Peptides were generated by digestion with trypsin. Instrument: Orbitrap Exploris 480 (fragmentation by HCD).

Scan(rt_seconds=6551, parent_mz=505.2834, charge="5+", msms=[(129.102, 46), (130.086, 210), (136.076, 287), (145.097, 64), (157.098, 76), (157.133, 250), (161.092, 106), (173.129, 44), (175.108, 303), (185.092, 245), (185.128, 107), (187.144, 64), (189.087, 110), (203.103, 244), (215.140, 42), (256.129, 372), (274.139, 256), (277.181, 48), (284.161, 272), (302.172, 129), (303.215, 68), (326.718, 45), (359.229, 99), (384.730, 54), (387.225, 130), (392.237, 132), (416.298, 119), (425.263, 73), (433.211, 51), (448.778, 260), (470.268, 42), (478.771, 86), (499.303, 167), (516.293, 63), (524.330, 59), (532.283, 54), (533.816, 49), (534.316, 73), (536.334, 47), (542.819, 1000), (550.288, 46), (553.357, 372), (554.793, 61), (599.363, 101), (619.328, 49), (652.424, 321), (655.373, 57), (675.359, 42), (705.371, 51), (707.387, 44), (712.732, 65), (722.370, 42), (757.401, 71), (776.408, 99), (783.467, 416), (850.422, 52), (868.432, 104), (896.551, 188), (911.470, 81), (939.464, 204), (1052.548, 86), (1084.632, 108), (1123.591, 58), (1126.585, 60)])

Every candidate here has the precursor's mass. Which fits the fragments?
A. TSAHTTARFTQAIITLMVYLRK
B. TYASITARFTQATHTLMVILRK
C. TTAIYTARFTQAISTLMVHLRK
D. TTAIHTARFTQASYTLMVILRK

Answer: C

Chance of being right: 99%
Identified fragments: [(129.10, "y(1)-H2O"), (130.09, "y(1)-NH3"), (136.08, "imm Y"), (157.13, "internal AI-CO"), (161.09, "internal ST-CO"), (175.11, "a(2)"), (185.09, "b(2)-H2O"), (185.13, "internal AI"), (187.14, "internal TL-CO"), (189.09, "internal ST"), (203.10, "b(2)"), (215.14, "internal TL"), (256.13, "b(3)-H2O"), (274.14, "b(3)"), (277.18, "y(4)²⁺"), (284.16, "internal IST-H2O"), (302.17, "internal IST"), (303.22, "y(2)"), (326.72, "y(5)²⁺"), (359.23, "a(4)"), (387.23, "b(4)"), (392.24, "y(6)²⁺"), (416.30, "y(3)"), (433.21, "internal STLM"), (448.78, "y(7)²⁺"), (499.30, "y(8)²⁺"), (533.82, "y(9)-H2O²⁺"), (536.33, "y(4)-NH3"), (542.82, "y(9)²⁺"), (550.29, "b(5)"), (553.36, "y(4)"), (554.79, "b(10)-H2O²⁺"), (599.36, "y(10)²⁺"), (652.42, "y(5)"), (712.73, "y(18)³⁺"), (722.37, "b(7)"), (783.47, "y(6)"), (896.55, "y(7)"), (1084.63, "y(9)"), (1126.59, "b(10)")]